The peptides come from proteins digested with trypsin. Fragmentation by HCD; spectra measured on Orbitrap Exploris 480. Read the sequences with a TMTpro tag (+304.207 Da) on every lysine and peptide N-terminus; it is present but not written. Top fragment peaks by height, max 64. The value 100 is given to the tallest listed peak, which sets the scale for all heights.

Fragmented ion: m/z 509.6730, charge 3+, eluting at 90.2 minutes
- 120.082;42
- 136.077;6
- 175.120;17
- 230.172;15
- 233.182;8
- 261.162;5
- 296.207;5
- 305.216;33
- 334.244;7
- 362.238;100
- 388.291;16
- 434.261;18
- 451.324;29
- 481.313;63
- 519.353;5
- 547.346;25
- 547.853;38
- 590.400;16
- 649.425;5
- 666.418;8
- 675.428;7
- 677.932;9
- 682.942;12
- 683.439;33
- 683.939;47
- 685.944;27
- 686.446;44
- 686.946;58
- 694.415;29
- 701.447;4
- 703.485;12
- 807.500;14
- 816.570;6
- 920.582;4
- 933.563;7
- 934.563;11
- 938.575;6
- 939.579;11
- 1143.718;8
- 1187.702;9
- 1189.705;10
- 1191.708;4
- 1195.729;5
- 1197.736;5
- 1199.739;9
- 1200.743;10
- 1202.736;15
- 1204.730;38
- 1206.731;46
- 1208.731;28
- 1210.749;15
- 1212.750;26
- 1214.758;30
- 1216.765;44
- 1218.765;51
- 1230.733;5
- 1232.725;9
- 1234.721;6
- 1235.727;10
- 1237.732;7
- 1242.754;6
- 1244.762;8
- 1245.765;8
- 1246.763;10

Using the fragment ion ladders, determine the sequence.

The precursor, m/z 509.6730 with charge state 3+, has neutral mass 1525.997 Da.

The b-ion series, read from the N-terminus, with a start of 1.007 (one proton):
b1 434.261: +433.254 = E with the terminal +304.21
b2 547.346: +113.085 = L/I
b3 694.415: +147.069 = F
b4 807.500: +113.085 = L/I
b5 920.582: +113.082 = L/I
Step from the final b ion to the whole peptide (MH+ - H2O): 588.41 = tentatively K(+304.21) + R, order unknown

Together the steps give ELFLL[588.41], with each open stretch written as its mass. Leu and Ile weigh the same, so both are written L.

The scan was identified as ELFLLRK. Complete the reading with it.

588.41: RK(tmtpro), 588.403 by calculation
The whole peptide comes to 1525.984 Da, against 1525.997 measured.

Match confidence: very strong, 99%
What each peak is: {"y1+": 451.32, "b1+": 434.26, "b2+": 547.35, "b3+": 694.42, "b4+": 807.50, "b5+": 920.58, "y2-NH3+": 590.40, "y3-NH3+": 703.49, "y4-NH3+": 816.57, "a2+": 519.35, "a3+": 666.42, "imm(F)": 120.08, "intact tag": 305.22}